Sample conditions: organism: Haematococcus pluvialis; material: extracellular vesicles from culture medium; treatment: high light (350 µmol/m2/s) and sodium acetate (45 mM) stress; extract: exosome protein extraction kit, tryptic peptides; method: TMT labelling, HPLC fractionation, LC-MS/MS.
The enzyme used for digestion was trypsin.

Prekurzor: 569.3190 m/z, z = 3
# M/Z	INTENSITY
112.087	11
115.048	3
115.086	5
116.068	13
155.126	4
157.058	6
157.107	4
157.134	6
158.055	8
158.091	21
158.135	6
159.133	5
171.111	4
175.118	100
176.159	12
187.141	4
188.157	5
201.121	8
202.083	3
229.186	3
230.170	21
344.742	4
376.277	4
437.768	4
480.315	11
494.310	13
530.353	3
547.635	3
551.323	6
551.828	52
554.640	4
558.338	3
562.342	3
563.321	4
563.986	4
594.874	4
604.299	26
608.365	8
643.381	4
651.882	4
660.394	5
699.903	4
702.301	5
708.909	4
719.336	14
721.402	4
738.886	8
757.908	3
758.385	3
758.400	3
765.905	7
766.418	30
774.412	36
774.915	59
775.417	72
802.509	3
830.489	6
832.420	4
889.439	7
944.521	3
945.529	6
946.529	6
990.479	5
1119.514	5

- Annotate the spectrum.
  112.087 is R-NH3 immonium, 157.107 is y1-H2O+, 158.091 is y1-NH3+, 171.111 is int GI, 175.118 is y1+, 201.121 is int LS, 202.083 is int SN, 230.170 is whole tag, 437.768 is b4++, 494.310 is b5++, 551.828 is b6++, 563.321 is precursor-H2O+++, 604.299 is y5+, 608.365 is b7++, 643.381 is b8-NH3++, 651.882 is b8++, 699.903 is b9-H2O++, 702.301 is y6-NH3+, 708.909 is b9++, 719.336 is y6+, 757.908 is b10-NH3++, 766.418 is b10++, 832.420 is y7+, 889.439 is y8+, 990.479 is y9+, 1119.514 is y10+

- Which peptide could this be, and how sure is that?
  (tmt)-K(tmt)ETGIDLSNDR (very high)

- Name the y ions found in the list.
  y1, y5, y6, y7, y8, y9 and y10.

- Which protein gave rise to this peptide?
  Uncharacterized protein (HaLaN_18190, A0A699ZRE5, Haematococcus lacustris), residues 95 to 105.

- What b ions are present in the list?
  b4, b5, b6, b7, b8, b9 and b10.